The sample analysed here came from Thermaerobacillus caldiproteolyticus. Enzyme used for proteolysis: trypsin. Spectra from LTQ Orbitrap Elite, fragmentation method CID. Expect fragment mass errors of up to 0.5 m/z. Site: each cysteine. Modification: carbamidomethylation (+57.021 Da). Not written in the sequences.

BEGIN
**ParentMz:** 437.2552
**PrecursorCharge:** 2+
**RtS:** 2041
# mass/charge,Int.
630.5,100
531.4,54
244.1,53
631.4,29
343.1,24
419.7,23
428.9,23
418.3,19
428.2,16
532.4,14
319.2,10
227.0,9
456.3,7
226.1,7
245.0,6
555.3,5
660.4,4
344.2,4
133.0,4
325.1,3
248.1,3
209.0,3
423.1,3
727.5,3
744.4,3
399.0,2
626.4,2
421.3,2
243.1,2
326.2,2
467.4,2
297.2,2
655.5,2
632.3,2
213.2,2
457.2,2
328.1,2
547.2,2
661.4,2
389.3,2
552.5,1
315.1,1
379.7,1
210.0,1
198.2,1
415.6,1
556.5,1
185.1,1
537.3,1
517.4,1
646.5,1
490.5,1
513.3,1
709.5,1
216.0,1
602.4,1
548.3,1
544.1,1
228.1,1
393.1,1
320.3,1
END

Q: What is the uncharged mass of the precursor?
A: It is 872.496 Da, since (m/z − 1.00728) × 2 gives that value.

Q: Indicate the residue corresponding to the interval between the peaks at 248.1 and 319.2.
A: The interval measures 71.1 and matches alanine (A), residue mass 71.0.

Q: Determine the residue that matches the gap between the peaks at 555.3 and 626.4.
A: The gap is 71.1, which matches alanine (A), residue mass 71.0.

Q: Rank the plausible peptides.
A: DQVIVATK (99%)

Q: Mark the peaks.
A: [(226.1, "b2-H2O"), (227.0, "b2-NH3"), (244.1, "b2"), (248.1, "y2"), (319.2, "y3"), (325.1, "b3-H2O"), (343.1, "b3"), (418.3, "y4"), (428.2, "p-H2O++"), (456.3, "b4"), (457.2, "b4 iso1"), (531.4, "y5"), (532.4, "y5 iso1"), (555.3, "b5"), (556.5, "b5 iso1"), (626.4, "b6"), (630.5, "y6"), (631.4, "y6 iso1"), (727.5, "b7")]

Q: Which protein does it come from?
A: Aryl-alcohol dehydrogenase-like predicted oxidoreductase (HNR31_000086, A0A7V9Z3F8), residues 69 to 76.

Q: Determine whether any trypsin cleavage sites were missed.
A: None present.

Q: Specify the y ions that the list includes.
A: y2, y3, y4, y5 and y6.